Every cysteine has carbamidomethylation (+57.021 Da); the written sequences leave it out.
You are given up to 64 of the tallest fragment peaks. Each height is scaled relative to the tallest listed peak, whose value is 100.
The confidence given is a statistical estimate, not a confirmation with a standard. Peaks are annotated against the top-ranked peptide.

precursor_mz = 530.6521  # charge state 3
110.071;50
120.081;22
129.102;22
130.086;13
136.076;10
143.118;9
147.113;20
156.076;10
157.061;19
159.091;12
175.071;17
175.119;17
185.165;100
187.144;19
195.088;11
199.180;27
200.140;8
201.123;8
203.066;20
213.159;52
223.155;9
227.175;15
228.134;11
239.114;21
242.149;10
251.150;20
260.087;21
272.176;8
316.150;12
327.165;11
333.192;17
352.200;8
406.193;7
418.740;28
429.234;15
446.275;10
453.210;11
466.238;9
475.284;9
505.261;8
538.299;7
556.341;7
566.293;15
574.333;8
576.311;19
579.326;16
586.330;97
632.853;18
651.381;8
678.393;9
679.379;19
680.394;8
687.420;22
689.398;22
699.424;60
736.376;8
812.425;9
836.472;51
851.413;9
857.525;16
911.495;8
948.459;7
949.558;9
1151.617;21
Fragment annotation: 175.119 is y1, 586.330 is y6, 836.472 is y8, 418.740 is y8^2+, 949.558 is y9, 475.284 is y9^2+, 1151.617 is y11, 576.311 is y11^2+, 632.853 is y12^2+, 689.398 is y13^2+, 213.159 is b2, 680.394 is y13-H2O^2+, 185.165 is a2, 175.071 is int. SD-CO, 199.180 is int. LL-CO, 201.123 is int. LS, 203.066 is int. SD, 223.155 is int. IH-CO, 227.175 is int. LL, 251.150 is int. IH, 316.150 is int. LSD, 429.234 is int. LLSD, 453.210 is int. SDIH, 110.071 is imm H
Peptide call: IVLLSDIHLGPTVGR
Assignment confidence: 0.99
PTMs: none | Chemical formula: C72H124N20O20 | Monoisotopic mass: 1588.9301 Da | Share of listed intensity explained: 55% | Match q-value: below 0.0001 | Protein match: Transmembrane protein with metallophosphoesterase domain (Tmppe, D3Z286) | Organism: Mus musculus

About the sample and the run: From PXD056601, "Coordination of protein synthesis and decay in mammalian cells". Biological source: Mus musculus. Proteins were digested with trypsin. Acquisition details: instrument Orbitrap Exploris 480, fragmentation HCD.